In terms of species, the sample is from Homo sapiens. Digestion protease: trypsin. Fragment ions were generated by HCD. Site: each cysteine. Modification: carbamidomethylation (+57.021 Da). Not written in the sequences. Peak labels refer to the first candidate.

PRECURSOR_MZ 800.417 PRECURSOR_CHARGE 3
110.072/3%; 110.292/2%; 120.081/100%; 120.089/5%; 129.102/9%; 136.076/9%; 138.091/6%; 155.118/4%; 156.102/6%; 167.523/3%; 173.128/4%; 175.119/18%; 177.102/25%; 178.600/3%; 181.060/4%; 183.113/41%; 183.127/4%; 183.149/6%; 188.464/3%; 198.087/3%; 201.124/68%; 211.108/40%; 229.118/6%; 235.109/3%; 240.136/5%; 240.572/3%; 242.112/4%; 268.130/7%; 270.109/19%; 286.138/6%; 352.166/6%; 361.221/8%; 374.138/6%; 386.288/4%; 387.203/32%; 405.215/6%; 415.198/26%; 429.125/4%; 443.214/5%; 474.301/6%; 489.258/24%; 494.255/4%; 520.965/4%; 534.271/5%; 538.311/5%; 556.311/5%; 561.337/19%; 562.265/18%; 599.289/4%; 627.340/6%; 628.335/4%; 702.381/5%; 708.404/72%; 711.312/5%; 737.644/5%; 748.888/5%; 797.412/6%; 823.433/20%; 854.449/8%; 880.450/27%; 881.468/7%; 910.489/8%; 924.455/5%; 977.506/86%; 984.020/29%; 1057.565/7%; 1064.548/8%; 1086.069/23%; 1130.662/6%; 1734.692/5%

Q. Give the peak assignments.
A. 175.12 -> y1 | 361.22 -> y3 | 474.30 -> y4 | 561.34 -> y5 | 708.40 -> y6 | 823.43 -> y7 | 880.45 -> y8 | 977.51 -> y9 | 489.26 -> y9^2 | 1064.55 -> y10 | 797.41 -> y15^2 | 910.49 -> y17^2 | 984.02 -> y18^2 | 1057.57 -> y19^2 | 1086.07 -> y20^2 | 229.12 -> b2 | 286.14 -> b3 | 211.11 -> b2-H2O | 268.13 -> b3-H2O | 415.20 -> b4-H2O | 562.27 -> b5-H2O | 201.12 -> a2 | 235.11 -> int. FS | 242.11 -> int. SPG | 270.11 -> int. PGD | 352.17 -> int. GFF | 120.08 -> imm F

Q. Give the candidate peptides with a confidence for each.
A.
- EVGFFIIRASQSSPGDFSISVR: 0.99

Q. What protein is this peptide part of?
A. GRB2-related adapter protein 2 (GRAP2, O75791), residues 76 to 97.

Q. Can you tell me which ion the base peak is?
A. At m/z 120.081: imm F, corresponding to the immonium ion of phenylalanine.